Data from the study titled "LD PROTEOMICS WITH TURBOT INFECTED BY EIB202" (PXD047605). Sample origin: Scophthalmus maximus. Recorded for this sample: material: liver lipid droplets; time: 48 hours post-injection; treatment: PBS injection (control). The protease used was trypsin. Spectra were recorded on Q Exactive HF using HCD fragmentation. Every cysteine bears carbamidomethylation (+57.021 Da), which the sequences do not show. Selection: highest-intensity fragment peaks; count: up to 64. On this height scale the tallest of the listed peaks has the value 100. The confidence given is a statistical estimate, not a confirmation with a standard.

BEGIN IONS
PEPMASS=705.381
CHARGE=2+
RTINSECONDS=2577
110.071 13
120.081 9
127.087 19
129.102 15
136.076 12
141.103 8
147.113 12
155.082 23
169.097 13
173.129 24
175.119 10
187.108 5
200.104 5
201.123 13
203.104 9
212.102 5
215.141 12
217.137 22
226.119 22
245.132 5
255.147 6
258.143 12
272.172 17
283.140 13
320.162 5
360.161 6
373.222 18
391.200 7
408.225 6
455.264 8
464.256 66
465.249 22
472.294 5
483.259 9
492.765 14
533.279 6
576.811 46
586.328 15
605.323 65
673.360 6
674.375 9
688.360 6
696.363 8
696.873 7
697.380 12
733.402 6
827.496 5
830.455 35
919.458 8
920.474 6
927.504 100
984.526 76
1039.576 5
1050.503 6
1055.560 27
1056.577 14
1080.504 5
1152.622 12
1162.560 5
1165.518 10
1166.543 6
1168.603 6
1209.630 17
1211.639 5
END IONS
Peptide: SLGPAGPPFNVTPR
Confidence: very high, 99%
Other possibilities: none found
Calculated monoisotopic mass: 1408.7463 Da
Explained intensity: 77%
Backbone bonds with an ion: 12 of 13
Observed mass: 1408.747 Da
Residues whose order the peaks leave open: S1-L2
Identified fragments:
mz,ion
120.081,immonium F
127.087,int GP-CO
141.103,int PA-CO
155.082,int GP
169.097,int PA
173.129,a(2)+
175.119,y(1)+
201.123,b(2)+
226.119,int GPA
255.147,y(2)-NH3+
258.143,b(3)+
272.172,y(2)+
283.140,int GPAG
373.222,y(3)+
408.225,b(5)-H2O+
455.264,y(4)-NH3+
464.256,y(8)++
465.249,b(6)-H2O+
472.294,y(4)+
483.259,b(6)+
492.765,y(9)++
576.811,y(11)++
586.328,y(5)+
605.323,y(12)++
696.363,precursor-H2O++
696.873,precursor-NH3++
697.380,precursor-NH3++ M+1
733.402,y(6)+
830.455,y(7)+
920.474,b(10)-H2O+
927.504,y(8)+
984.526,y(9)+
1055.560,y(10)+
1152.622,y(11)+
1209.630,y(12)+